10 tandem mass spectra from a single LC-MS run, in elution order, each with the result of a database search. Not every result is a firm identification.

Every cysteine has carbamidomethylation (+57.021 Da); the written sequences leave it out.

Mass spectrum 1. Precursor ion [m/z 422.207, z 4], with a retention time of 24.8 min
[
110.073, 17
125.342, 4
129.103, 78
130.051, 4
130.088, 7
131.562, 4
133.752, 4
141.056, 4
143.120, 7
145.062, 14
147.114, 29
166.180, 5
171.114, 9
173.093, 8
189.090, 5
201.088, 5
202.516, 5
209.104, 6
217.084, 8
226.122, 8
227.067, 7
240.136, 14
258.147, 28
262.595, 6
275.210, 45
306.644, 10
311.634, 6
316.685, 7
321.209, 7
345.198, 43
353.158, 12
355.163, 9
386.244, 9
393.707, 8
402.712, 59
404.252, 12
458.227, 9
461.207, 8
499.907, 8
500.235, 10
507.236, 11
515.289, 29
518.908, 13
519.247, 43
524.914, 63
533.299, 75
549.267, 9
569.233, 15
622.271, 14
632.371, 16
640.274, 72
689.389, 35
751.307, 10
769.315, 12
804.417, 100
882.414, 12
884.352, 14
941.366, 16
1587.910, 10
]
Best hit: LGSAHSEAEN(deam)GVEEKK
Estimated confidence: 99%
Modifications: deamidation on N10 | Theoretical neutral mass: 1684.7904 Da | Matched intensity: 68% | Species: Homo sapiens | Neutral mass: 1684.799 Da | Order taken from the database: A4-E9
Assignments: y1 147.114 | y2 275.210 | y3 404.252 | y4 533.299 | y5 632.371 | y5^2 316.685 | y6 689.389 | y6^2 345.198 | y7 804.417 | y7^2 402.712 | y15^3 524.914 | b2 171.114 | b3 258.147 | y1-H2O 129.103 | y1-NH3 130.088 | y3-H2O 386.244 | y4-H2O 515.289 | y7-H2O^2 393.707 | y8-H2O^2 458.227 | b3-H2O 240.136 | a2 143.120 | int(GS) 145.062 | int(EA-CO) 173.093 | int(SE-CO) 189.090 | int(EA) 201.088 | int(AH) 209.104 | int(SE) 217.084 | int(GSAH) 353.158 | immonium H 110.073

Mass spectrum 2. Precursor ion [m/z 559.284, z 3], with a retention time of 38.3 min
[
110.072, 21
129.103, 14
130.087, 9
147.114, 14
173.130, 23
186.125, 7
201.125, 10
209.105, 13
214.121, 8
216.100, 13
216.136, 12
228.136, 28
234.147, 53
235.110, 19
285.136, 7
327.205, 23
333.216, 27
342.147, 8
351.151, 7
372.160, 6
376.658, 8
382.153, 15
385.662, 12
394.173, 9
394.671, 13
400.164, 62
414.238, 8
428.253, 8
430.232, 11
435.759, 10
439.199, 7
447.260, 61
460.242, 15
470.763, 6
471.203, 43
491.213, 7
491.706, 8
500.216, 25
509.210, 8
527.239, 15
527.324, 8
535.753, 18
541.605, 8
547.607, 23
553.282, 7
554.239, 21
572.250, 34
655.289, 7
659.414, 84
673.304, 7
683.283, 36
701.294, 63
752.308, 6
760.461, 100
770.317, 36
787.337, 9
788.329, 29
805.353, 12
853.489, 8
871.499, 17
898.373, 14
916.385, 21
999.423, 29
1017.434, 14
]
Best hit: DFHATESQTVLNVSK
Estimated confidence: 99%
Modifications: none | Theoretical neutral mass: 1674.8213 Da | Matched intensity: 86% | Species: Homo sapiens | Neutral mass: 1674.830 Da | Order taken from the database: D1-H3, V10-L11
Assignments: y1 147.114 | y2 234.147 | y3 333.216 | y4 447.260 | y6 659.414 | y7 760.461 | b3 400.164 | b4 471.203 | b5 572.250 | b6 701.294 | b6^2 351.151 | b7 788.329 | b7^2 394.671 | b8 916.385 | b9 1017.434 | y1-H2O 129.103 | y1-NH3 130.087 | y2-H2O 216.136 | y4-NH3 430.232 | y8-NH3 871.499 | y8-H2O^2 435.759 | b3-H2O 382.153 | b5-H2O 554.239 | b6-H2O 683.283 | b6-H2O^2 342.147 | b7-H2O 770.317 | b7-H2O^2 385.662 | b8-H2O 898.373 | b9-H2O 999.423 | b9-H2O^2 500.216 | a2 235.110 | a6 673.304 | precursor-H2O^3 553.282 | int(TV-CO) 173.130 | int(NV-CO) 186.125 | int(TV) 201.125 | int(HA) 209.105 | int(NV) 214.121 | int(SQ) 216.100 | int(LN) 228.136 | int(FH) 285.136 | int(VLN) 327.205 | int(LNVS) 414.238 | int(TVLN) 428.253 | int(HATE) 439.199 | immonium H 110.072

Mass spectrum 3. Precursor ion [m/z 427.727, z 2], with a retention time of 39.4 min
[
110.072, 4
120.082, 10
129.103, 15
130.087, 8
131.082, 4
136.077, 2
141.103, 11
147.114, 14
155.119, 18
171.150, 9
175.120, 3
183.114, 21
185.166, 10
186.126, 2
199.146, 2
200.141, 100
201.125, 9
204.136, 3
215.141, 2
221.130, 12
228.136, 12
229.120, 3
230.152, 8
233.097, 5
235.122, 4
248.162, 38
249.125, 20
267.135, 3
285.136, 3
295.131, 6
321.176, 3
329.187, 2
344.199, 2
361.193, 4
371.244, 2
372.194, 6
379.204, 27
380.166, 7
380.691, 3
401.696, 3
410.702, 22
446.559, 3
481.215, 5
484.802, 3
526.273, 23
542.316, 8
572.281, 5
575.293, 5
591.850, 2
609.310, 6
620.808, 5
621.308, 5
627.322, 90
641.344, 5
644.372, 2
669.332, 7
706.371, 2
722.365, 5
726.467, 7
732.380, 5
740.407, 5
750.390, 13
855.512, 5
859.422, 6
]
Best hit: NITFMTK
Estimated confidence: 99%
Modifications: none | Theoretical neutral mass: 853.4368 Da | Matched intensity: 62% | Species: Homo sapiens | Neutral mass: 853.439 Da | Order taken from the database: none
Assignments: y1 147.114 | y2 248.162 | y3 379.204 | y4 526.273 | y5 627.322 | y6 740.407 | b2 228.136 | b3 329.187 | y1-H2O 129.103 | y1-NH3 130.087 | y2-H2O 230.152 | y3-H2O 361.193 | y5-H2O 609.310 | a2 200.141 | int(IT) 215.141 | int(TF-CO) 221.130 | int(MT) 233.097 | int(TF) 249.125 | int(TFM) 380.166 | int(TFMT) 481.215 | immonium F 120.082

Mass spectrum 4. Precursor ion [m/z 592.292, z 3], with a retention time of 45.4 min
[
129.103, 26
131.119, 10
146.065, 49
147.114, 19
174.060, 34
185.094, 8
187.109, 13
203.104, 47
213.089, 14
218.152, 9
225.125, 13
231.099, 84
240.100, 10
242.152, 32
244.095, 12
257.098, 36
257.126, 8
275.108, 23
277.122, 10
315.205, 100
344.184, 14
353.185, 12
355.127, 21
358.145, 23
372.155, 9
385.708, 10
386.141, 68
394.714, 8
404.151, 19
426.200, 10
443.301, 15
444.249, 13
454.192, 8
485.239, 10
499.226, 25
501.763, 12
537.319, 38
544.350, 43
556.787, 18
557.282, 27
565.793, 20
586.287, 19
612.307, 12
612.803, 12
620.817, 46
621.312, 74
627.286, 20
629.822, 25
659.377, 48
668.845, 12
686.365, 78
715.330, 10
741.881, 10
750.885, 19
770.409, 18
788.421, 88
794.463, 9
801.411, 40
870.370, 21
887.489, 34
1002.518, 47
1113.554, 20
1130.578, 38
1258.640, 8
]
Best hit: (ac)-MTELQQDVEDTKPAK
Estimated confidence: 99%
Modifications: acetylation on the N-terminus | Theoretical neutral mass: 1773.8455 Da | Matched intensity: 86% | Species: Homo sapiens | Neutral mass: 1773.854 Da | Order taken from the database: none
Assignments: y1 147.114 | y2 218.152 | y3 315.205 | y4 443.301 | y5 544.350 | y6 659.377 | y7 788.421 | y7^2 394.714 | y8 887.489 | y8^2 444.249 | y9 1002.518 | y9^2 501.763 | y10 1130.578 | y10^2 565.793 | y11 1258.640 | y11^2 629.822 | y12^2 686.365 | y13^2 750.885 | y14^2 801.411 | b1 174.060 | b2 275.108 | b3 404.151 | y1-H2O 129.103 | y7-H2O 770.409 | y7-H2O^2 385.708 | y10-NH3 1113.554 | y10-H2O^2 556.787 | y10-NH3^2 557.282 | y11-H2O^2 620.817 | y11-NH3^2 621.312 | y13-H2O^2 741.881 | b2-H2O 257.098 | b3-H2O 386.141 | b4-H2O 499.226 | b5-H2O 627.286 | b7-H2O 870.370 | a1 146.065 | precursor-H2O^3 586.287 | int(TE-CO) 203.104 | int(TE-H2O) 213.089 | int(TE) 231.099 | int(LQ) 242.152 | int(QD) 244.095 | int(QQ) 257.126 | int(TEL) 344.184 | int(QQD) 372.155 | int(LQQD) 485.239

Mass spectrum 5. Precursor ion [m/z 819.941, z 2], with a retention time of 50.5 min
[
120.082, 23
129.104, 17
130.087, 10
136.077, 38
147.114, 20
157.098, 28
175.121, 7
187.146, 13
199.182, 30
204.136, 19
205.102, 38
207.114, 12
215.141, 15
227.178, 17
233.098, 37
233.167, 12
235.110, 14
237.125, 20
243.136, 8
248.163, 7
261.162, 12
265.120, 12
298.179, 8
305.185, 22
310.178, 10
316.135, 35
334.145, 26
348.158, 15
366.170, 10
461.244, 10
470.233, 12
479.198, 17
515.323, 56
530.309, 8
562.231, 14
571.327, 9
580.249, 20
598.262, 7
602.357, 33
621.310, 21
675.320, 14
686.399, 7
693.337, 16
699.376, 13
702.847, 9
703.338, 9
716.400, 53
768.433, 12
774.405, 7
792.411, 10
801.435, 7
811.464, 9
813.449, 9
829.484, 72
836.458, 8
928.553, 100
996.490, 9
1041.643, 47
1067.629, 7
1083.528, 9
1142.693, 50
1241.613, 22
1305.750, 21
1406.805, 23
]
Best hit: TMTYTIVLNSPLTGK
Estimated confidence: 90%
Modifications: none | Theoretical neutral mass: 1637.8698 Da | Matched intensity: 70% | Species: Homo sapiens | Neutral mass: 1637.867 Da | Order taken from the database: T1-M2, P11-L12
Assignments: y1 147.114 | y2 204.136 | y3 305.185 | y5 515.323 | y6 602.357 | y7 716.400 | y8 829.484 | y9 928.553 | y10 1041.643 | y11 1142.693 | y12 1305.750 | y13 1406.805 | b2 233.098 | b3 334.145 | b5 598.262 | y1-H2O 129.104 | y1-NH3 130.087 | y7-NH3 699.376 | b3-H2O 316.135 | b4-H2O 479.198 | b5-H2O 580.249 | b6-H2O 693.337 | b7-H2O 792.411 | a2 205.102 | int(TI-CO) 187.146 | int(TI) 215.141 | int(TY-CO) 237.125 | int(TY) 265.120 | int(SPL) 298.179 | int(TYT-H2O) 348.158 | int(TYT) 366.170 | immonium Y 136.077

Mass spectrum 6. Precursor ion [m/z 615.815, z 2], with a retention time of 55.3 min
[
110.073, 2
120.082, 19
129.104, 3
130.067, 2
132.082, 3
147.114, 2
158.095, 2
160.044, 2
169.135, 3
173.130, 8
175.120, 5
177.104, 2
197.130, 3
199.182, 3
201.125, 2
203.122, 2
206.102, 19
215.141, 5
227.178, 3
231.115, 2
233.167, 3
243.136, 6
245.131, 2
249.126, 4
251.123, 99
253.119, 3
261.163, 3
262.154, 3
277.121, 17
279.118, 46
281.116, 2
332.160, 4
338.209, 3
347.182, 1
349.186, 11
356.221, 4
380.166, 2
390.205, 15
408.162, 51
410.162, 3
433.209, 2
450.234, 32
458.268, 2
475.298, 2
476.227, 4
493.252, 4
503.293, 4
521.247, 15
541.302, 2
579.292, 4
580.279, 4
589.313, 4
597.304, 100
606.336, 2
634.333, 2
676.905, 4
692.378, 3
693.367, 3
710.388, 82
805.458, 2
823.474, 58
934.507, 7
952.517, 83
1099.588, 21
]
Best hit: MFELLFTSSR
Estimated confidence: 99%
Modifications: none | Theoretical neutral mass: 1229.6114 Da | Matched intensity: 90% | Species: Homo sapiens | Neutral mass: 1229.615 Da | Order taken from the database: none
Assignments: y1 175.120 | y2 262.154 | y3 349.186 | y4 450.234 | y5 597.304 | y6 710.388 | y7 823.474 | y8 952.517 | y9 1099.588 | b2 279.118 | b3 408.162 | b4 521.247 | b5 634.333 | y1-NH3 158.095 | y3-NH3 332.160 | y4-NH3 433.209 | y5-H2O 579.292 | y5-NH3 580.279 | y6-H2O 692.378 | y6-NH3 693.367 | y6-NH3^2 347.182 | y7-H2O 805.458 | y8-H2O 934.507 | a2 251.123 | a3 380.166 | a4 493.252 | a5 606.336 | int(LL-CO) 199.182 | int(EL-CO) 215.141 | int(LL) 227.178 | int(FT-H2O) 231.115 | int(LF-CO) 233.167 | int(EL) 243.136 | int(FT) 249.126 | int(LF) 261.163 | int(FE) 277.121 | int(ELL-H2O) 338.209 | int(ELL) 356.221 | int(FEL) 390.205 | int(LLFT) 475.298 | int(FELL) 503.293 | immonium F 120.082

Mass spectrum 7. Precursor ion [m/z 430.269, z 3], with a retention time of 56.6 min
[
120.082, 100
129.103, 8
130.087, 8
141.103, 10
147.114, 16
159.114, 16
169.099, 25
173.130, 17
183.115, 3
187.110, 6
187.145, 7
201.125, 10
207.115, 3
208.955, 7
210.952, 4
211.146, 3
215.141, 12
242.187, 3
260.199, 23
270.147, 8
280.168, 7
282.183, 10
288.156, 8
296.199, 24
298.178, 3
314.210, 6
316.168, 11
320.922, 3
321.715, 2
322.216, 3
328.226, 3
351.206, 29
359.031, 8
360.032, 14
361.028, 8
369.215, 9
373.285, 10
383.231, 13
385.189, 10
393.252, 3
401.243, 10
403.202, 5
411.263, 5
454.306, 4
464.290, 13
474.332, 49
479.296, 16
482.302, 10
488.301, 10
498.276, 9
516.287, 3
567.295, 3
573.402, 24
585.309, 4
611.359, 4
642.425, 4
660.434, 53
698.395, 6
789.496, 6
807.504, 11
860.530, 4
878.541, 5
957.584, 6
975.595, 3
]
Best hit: ISIPAFSVTLIK
Estimated confidence: 99%
Modifications: none | Theoretical neutral mass: 1287.7802 Da | Matched intensity: 84% | Species: Homo sapiens | Neutral mass: 1287.785 Da | Order taken from the database: I1-S2
Assignments: y1 147.114 | y2 260.199 | y3 373.285 | y3^2 187.145 | y4 474.332 | y5 573.402 | y6 660.434 | y7 807.504 | y8 878.541 | y9 975.595 | y9^2 488.301 | b2 201.125 | b3 314.210 | b4 411.263 | b5 482.302 | y1-H2O 129.103 | y1-NH3 130.087 | y2-H2O 242.187 | y6-H2O 642.425 | y6-H2O^2 321.715 | y7-H2O 789.496 | y8-H2O 860.530 | y9-H2O 957.584 | y9-H2O^2 479.296 | b2-H2O 183.115 | b3-H2O 296.199 | b4-H2O 393.252 | b5-H2O 464.290 | b6-H2O 611.359 | b7-H2O 698.395 | a2 173.130 | a5 454.306 | int(PA-CO) 141.103 | int(SV-CO) 159.114 | int(PA) 169.099 | int(SV) 187.110 | int(IP) 211.146 | int(TL) 215.141 | int(SVT-H2O) 270.147 | int(SIP-H2O) 280.168 | int(IPA) 282.183 | int(SVT) 288.156 | int(SIP) 298.178 | int(PAF) 316.168 | int(TLI) 328.226 | int(SIPA) 369.215 | int(SVTL) 401.243 | int(PAFS) 403.202 | immonium F 120.082

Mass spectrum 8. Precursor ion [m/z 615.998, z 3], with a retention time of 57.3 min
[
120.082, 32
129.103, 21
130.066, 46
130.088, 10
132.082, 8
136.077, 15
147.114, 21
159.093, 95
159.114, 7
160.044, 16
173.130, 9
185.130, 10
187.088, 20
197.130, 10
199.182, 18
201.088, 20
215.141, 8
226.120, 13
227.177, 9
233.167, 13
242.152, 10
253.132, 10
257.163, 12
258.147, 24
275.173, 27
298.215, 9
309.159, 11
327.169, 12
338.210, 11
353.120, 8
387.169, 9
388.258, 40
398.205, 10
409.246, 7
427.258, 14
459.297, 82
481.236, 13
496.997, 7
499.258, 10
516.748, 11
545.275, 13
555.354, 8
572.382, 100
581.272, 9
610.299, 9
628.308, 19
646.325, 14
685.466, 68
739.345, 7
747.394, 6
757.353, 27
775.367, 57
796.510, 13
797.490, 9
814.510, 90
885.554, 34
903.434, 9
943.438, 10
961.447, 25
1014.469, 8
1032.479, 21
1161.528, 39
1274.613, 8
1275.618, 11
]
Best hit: FPQTATEWAEILALQK
Estimated confidence: 65%
Other candidates: PFQTATEWAEILALQK - 30%
The order of two neighbouring residues is in doubt.
Neutral mass: 1844.972 Da
Assignments under the best match: y1 147.114 | y2 275.173 | y3 388.258 | y4 459.297 | y5 572.382 | y6 685.466 | y7 814.510 | y8 885.554 | b5 545.275 | b6 646.325 | b7 775.367 | b8 961.447 | b9 1032.479 | b10 1161.528 | b11 1274.613 | y1-H2O 129.103 | y1-NH3 130.088 | y2-H2O 257.163 | y2-NH3 258.147 | y5-NH3 555.354 | y7-NH3 797.490 | b6-H2O 628.308 | b7-H2O 757.353 | b8-H2O 943.438 | b9-H2O 1014.469 | int(LA) 185.130 | int(IL-CO) 199.182 | int(AE) 201.088 | int(PQ) 226.120 | int(IL) 227.177 | int(LQ) 242.152 | int(ILA) 298.215 | int(PQT-H2O) 309.159 | int(PQT) 327.169 | int(EWA) 387.169 | int(PQTA) 398.205 | int(AEIL) 427.258 | int(PQTAT) 499.258 | immonium F 120.082 | immonium W 159.093 | b11 13C 1275.618

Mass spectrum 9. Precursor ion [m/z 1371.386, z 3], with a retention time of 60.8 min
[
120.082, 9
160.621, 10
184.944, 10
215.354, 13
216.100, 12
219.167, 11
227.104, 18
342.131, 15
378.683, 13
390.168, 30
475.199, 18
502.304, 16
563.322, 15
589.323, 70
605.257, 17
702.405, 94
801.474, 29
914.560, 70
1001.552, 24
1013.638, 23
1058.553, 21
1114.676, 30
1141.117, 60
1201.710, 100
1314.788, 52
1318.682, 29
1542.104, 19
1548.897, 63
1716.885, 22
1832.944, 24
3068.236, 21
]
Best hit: SVIQGLFQQGLM(ox)GIEVDPEYGGTGASFLSTVLVIEELAK
Estimated confidence: 90%
Modifications: oxidation on M12 | Theoretical neutral mass: 4111.1075 Da | Matched intensity: 82% | Species: Homo sapiens | Neutral mass: 4111.136 Da | Order taken from the database: S1-Q9, L11-M12, G13-V16, P18-A25, S26-F27, E35-K39
Assignments: y5 589.323 | y6 702.405 | y7 801.474 | y8 914.560 | y9 1013.638 | y10 1114.676 | y11 1201.710 | y12 1314.788 | y14 1548.897 | y22^2 1141.117 | b9 1001.552 | b10 1058.553 | b12 1318.682 | b16 1716.885 | int(GGT) 216.100 | int(PE) 227.104 | int(DPE) 342.131 | int(PEY) 390.168 | int(PEYGGT) 605.257 | immonium F 120.082

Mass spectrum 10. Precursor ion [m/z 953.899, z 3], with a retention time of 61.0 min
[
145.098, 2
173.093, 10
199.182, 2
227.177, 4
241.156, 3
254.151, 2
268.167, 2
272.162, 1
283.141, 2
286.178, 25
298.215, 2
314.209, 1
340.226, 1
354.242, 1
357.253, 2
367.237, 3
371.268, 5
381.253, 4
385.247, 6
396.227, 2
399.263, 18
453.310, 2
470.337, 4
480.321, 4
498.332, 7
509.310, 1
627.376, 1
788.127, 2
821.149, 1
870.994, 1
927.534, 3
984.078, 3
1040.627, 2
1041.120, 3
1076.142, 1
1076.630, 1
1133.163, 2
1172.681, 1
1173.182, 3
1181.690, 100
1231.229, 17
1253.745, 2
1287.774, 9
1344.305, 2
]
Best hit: TALLVPNALIIATVTDRYIFVSLLSR
Estimated confidence: 90%
Modifications: none | Theoretical neutral mass: 2858.6634 Da | Matched intensity: 94% | Species: Homo sapiens | Neutral mass: 2858.675 Da | Order taken from the database: T1-A2, A12-D16, R17-R26
Assignments: y10 1253.745 | y10^2 627.376 | y15^2 870.994 | y16^2 927.534 | y17^2 984.078 | y18^2 1040.627 | y19^2 1076.142 | y20^2 1133.163 | y21^2 1181.690 | y22^2 1231.229 | y23^2 1287.774 | y24^2 1344.305 | b2 173.093 | b3 286.178 | b4 399.263 | b5 498.332 | y21-H2O^2 1172.681 | y21-NH3^2 1173.182 | b3-H2O 268.167 | b4-H2O 381.253 | b5-H2O 480.321 | a2 145.098 | a4 371.268 | a5 470.337 | int(LL-CO) 199.182 | int(LL) 227.177 | int(ATV-H2O) 254.151 | int(ATV) 272.162 | int(PNA) 283.141 | int(ALL) 298.215 | int(SLL) 314.209 | int(IATV) 385.247 | int(PNAL) 396.227 | int(PNALI) 509.310 | y18^2 13C 1041.120

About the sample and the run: The sample was taken from Homo sapiens. Protease used: trypsin. Fragment ions were generated by HCD.